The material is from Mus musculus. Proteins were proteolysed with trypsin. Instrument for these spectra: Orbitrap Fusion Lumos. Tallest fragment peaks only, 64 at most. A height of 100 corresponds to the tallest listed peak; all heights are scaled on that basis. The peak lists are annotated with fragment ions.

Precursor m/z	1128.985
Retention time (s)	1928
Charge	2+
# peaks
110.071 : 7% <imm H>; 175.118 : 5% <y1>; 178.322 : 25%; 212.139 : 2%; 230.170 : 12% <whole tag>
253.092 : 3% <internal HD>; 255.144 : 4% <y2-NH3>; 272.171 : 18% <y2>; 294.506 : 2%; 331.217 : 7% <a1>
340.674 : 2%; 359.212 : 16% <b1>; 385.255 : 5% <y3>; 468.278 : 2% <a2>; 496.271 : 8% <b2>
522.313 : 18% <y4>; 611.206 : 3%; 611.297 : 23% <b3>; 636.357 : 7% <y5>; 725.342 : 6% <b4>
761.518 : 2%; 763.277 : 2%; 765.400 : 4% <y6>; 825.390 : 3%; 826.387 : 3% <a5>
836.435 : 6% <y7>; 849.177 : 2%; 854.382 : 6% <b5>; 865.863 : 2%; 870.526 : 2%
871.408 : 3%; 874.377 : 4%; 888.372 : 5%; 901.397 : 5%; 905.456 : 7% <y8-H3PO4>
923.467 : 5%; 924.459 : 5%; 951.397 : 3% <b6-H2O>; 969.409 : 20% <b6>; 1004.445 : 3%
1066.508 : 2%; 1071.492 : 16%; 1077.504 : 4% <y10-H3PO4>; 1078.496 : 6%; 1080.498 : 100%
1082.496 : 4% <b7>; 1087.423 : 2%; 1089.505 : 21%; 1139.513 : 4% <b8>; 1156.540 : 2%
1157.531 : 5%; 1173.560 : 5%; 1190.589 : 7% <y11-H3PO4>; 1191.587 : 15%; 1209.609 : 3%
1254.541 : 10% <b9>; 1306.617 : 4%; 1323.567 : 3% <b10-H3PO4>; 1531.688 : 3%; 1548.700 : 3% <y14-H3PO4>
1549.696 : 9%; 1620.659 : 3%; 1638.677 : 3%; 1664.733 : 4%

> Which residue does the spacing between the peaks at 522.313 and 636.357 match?
The residue mass of asparagine (N) is 114.043, which matches the gap of 114.044.

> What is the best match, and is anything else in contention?
(tmt)-EHDNEDLGDS(ph)AENHLPR
Est. probability: 99%